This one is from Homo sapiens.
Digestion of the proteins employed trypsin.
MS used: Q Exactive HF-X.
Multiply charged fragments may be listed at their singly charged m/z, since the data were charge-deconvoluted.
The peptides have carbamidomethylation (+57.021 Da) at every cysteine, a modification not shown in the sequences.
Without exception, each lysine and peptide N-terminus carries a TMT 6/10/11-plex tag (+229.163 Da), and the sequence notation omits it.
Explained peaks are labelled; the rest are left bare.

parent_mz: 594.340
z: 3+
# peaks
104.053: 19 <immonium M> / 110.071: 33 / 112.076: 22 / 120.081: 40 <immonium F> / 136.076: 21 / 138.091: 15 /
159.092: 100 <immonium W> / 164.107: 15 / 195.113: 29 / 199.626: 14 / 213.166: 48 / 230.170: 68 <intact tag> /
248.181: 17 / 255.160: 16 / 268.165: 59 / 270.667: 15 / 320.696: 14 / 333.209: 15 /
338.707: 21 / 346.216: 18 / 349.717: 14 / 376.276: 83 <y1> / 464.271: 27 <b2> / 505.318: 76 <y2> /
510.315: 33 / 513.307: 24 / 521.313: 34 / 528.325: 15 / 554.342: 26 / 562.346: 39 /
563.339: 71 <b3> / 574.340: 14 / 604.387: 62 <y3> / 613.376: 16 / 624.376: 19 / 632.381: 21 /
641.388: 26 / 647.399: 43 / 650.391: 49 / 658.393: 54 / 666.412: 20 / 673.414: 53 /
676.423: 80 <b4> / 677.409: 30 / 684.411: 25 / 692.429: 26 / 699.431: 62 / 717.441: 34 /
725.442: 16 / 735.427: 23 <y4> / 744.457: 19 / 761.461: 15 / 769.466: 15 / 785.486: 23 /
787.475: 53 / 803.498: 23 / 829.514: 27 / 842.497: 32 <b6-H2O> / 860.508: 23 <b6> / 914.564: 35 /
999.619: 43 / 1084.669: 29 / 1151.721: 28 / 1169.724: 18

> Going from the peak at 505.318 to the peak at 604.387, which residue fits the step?
The spacing of 99.069 matches valine (V), whose residue mass is 99.068.

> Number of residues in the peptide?
11 residues.

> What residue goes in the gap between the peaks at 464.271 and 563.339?
The gap is 99.068, which matches valine (V), residue mass 99.068.

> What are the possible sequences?
SFVLPSWMVEK, 0.99

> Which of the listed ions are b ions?
b2, b3, b4 and b6.